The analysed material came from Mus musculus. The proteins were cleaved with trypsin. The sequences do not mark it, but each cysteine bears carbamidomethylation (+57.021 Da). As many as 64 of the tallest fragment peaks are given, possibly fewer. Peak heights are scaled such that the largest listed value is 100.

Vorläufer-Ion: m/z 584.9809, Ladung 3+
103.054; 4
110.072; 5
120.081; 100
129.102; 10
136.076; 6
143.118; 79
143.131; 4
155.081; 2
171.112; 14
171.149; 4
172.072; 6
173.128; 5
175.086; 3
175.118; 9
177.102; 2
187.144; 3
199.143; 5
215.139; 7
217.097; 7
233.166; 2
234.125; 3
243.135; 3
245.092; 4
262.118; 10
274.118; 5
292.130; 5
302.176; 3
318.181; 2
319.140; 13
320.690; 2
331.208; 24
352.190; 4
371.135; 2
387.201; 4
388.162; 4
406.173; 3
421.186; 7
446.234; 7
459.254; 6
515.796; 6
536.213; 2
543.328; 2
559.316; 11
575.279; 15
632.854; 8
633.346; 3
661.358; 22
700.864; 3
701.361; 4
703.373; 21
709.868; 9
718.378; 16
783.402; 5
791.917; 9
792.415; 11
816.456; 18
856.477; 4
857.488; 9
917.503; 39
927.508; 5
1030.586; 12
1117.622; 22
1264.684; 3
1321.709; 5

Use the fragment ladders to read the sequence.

The precursor ion (m/z 584.9809, charge 3+) has a neutral mass of 1751.921 Da.

In the y series, reading runs from the C-terminus and begins at water plus a proton (19.018):
y1 175.118: +156.100 = R
y? 331.208: +156.090 = possibly R, or G + V (order not shown)
y? 446.234: +115.026 = D
y? 575.279: +129.045 = E
y? 703.373: +128.094 = K
y? 816.456: +113.083 = L/I
y? 917.503: +101.047 = T
y? 1030.586: +113.083 = L/I
y? 1117.622: +87.036 = S
y? 1264.684: +147.062 = F
y? 1321.709: +57.025 = G
Delta (MH+ - last y): 431.22 = a gap that this step does not resolve

b ladder (N-terminus first), start = proton (1.007):
b2 171.112: +170.105 = possibly A + V, or G + L/I (order not shown)
b3 318.181: +147.069 = F

The complement of y 1321.709 lies 114.05 from b 318.181: N

These singly charged ions give only part of the sequence: <gap 170.105>FNGFSLTLKED<gap 156.090>R. L = Leu or Ile.

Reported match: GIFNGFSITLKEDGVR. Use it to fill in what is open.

Gap 170.105 -> GI (170.106)
Gap 156.090 -> GV (156.090)
Peptide mass: 1751.921 Da (calculated).

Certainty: high, 99%
Peak assignments: 120.081 -> imm(F) | 143.118 -> a2 | 917.503 -> y8 | 331.208 -> y3 | 1117.622 -> y10 | 661.358 -> y12^2 | 703.373 -> y6 | 816.456 -> y7 | 718.378 -> y13^2 | 575.279 -> y5 | 171.112 -> b2 | 319.140 -> int FNG | 1030.586 -> y9 | 559.316 -> y10^2 | 792.415 -> y14^2 M+1 | 262.118 -> int FN | 791.917 -> y14^2 | 175.118 -> y1 | 709.868 -> y13-NH3^2 | 632.854 -> y11^2 | 446.234 -> y4 | 215.139 -> int IT | 459.254 -> y8^2 | 515.796 -> y9^2 | 172.072 -> int NG | 274.118 -> int GFS-H2O | 783.402 -> y14-NH3^2 | 292.130 -> int GFS | 1321.709 -> y12 | 352.190 -> y6^2 | 1264.684 -> y11 | 406.173 -> int NGFS | 187.144 -> int IT-CO | 234.125 -> int FN-CO | 318.181 -> b3